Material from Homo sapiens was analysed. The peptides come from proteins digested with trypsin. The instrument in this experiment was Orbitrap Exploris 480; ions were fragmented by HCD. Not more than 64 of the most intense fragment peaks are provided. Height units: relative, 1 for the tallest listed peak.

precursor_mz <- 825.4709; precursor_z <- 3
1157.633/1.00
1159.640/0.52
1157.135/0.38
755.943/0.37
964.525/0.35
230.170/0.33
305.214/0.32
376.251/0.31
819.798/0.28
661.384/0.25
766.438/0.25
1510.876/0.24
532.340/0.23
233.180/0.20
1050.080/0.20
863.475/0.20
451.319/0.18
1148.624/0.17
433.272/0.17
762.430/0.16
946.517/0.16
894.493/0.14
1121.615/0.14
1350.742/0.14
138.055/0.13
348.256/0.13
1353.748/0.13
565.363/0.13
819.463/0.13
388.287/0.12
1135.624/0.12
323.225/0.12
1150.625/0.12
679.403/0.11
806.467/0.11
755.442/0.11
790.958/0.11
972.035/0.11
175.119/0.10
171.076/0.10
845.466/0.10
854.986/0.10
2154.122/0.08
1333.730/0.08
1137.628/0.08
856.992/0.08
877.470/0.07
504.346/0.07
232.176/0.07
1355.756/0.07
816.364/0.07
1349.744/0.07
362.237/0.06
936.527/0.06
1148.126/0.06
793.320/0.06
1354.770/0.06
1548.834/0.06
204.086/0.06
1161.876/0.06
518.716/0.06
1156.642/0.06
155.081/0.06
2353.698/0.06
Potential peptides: {"(tmtpro)-AGVETTTPSK(tmtpro)QSNNK(tmtpro)": 0.99}
Modified residues: a TMTpro tag on the N-terminus, a TMTpro tag on K10 and a TMTpro tag on K15
Chemical formula: C87[13C]21H183N23[15N]6O35
Precursor error: -2.0 ppm
Intensity explained: 50%
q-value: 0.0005
Measured neutral mass: 2473.391 Da
Order taken from the database: P8-K10
Interpreted peaks: {"451.319": "y1+", "565.363": "y2+", "679.403": "y3+", "766.438": "y4+", "894.493": "y5+", "1510.876": "y8+", "755.943": "y8++", "806.467": "y9++", "856.992": "y10++", "972.035": "y12++", "1050.080": "y14++", "376.251": "b1+", "433.272": "b2+", "532.340": "b3+", "661.384": "b4+", "762.430": "b5+", "863.475": "b6+", "964.525": "b7+", "790.958": "b10++", "854.986": "b11++", "877.470": "y5-NH3+", "845.466": "b6-H2O+", "946.517": "b7-H2O+", "348.256": "a1+", "504.346": "a3+", "936.527": "a7+", "819.463": "precursor-H2O+++", "819.798": "precursor-NH3+++", "305.214": "intact tag"}